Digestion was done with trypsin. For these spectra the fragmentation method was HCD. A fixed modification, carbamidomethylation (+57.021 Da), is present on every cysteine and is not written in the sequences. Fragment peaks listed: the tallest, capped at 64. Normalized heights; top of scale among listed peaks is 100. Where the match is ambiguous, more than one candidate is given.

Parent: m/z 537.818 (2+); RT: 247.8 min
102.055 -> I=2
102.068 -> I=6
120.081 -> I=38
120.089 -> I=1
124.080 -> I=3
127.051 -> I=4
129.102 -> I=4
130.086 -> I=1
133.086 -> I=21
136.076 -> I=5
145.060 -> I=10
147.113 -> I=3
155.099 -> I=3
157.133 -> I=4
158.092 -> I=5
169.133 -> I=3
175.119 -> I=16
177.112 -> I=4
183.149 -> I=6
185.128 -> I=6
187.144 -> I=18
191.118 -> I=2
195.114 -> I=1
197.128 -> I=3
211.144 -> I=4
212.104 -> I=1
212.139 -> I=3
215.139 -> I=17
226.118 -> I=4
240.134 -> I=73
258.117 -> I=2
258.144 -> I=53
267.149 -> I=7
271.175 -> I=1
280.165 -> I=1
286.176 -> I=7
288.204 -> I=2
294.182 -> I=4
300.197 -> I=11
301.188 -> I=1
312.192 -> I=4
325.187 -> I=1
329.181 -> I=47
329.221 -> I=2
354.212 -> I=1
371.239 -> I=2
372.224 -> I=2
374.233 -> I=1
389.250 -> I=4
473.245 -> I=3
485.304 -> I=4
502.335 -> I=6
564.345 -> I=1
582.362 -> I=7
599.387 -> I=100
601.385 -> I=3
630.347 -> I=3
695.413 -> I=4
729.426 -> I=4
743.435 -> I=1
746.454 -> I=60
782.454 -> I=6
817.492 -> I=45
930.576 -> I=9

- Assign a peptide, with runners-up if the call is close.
  - (+43.01)-TLAFPLTIR 0.99

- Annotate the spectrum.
  - immonium F, 120.081
- b1, 145.060
- LA-CO internal, 157.133
- y1-NH3, 158.092
- y1, 175.119
- PL-CO internal, 183.149
- LA internal, 185.128
- LT-CO internal, 187.144
- LT-H2O internal, 197.128
- PL internal, 211.144
- LT internal, 215.139
- b2-H2O, 240.134
- b2, 258.144
- y2-NH3, 271.175
- y2, 288.204
- PLT-H2O internal, 294.182
- y5^2, 300.197
- a3, 301.188
- PLT internal, 312.192
- b3, 329.181
- y3-H2O, 371.239
- y3-NH3, 372.224
- y3, 389.250
- y4-NH3, 485.304
- y4, 502.335
- y5-NH3, 582.362
- y5, 599.387
- y6-NH3, 729.426
- y6, 746.454
- y7, 817.492
- y8, 930.576

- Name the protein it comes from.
  Endothelial protein C receptor (PROCR, Q9UNN8), residues 105 to 113.

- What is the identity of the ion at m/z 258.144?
  The ion at m/z 258.144 is b2, corresponding to the first 2 residues (TL), charge 1+.